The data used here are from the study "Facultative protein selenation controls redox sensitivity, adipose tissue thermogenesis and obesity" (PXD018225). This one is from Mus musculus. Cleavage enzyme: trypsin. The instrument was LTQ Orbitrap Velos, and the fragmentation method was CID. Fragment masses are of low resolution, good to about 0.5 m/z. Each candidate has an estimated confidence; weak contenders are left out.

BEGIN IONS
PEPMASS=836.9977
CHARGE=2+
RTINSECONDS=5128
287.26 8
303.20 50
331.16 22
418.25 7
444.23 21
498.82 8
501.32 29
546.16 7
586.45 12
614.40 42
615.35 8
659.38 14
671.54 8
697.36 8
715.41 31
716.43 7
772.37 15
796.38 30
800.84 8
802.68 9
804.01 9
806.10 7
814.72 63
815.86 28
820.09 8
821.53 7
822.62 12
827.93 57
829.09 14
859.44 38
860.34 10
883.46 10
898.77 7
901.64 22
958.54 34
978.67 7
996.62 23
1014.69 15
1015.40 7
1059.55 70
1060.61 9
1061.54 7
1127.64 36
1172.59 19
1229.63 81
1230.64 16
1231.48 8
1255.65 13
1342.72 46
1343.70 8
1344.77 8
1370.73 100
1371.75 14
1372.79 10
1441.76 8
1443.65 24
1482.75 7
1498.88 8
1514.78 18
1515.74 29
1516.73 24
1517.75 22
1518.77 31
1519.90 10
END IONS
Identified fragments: {"418.25": "y4", "546.16": "y5 +Q", "659.38": "y6 +I", "772.37": "y7 +L", "859.44": "y8 +S", "958.54": "y9 +V", "1059.55": "y10 +T", "1172.59": "y11 +L", "1229.63": "y12 +G", "1342.72": "y13 +L", "331.16": "b1 +(+229.16)-T", "444.23": "b2 +L", "501.32": "b3 +G", "614.40": "b4 +L", "715.41": "b5 +T", "901.64": "b7 +VS", "1014.69": "b8 +L", "1127.64": "b9 +I", "1255.65": "b10 +Q", "1370.73": "b11 +D", "1441.76": "b12 +A", "1498.88": "b13 +G", "697.36": "b5-H2O", "796.38": "b6-H2O", "883.46": "b7-H2O", "996.62": "b8-H2O", "586.45": "a4", "303.20": "a1 or y3", "827.93": "parent-H2O++", "716.43": "b5 13C", "860.34": "y8 13C", "1060.61": "y10 13C", "1230.64": "y12 13C", "1343.70": "y13 13C", "1371.75": "b11 13C"}
Suggested sequence: (+229.16)-TLGLTVSLIQDAGR (99%)
PTMs: a TMT 6/10/11-plex tag on the N-terminus
Monoisotopic mass: 1671.9722 Da
Precursor error: +5.2 ppm
Share of listed intensity explained: 69%
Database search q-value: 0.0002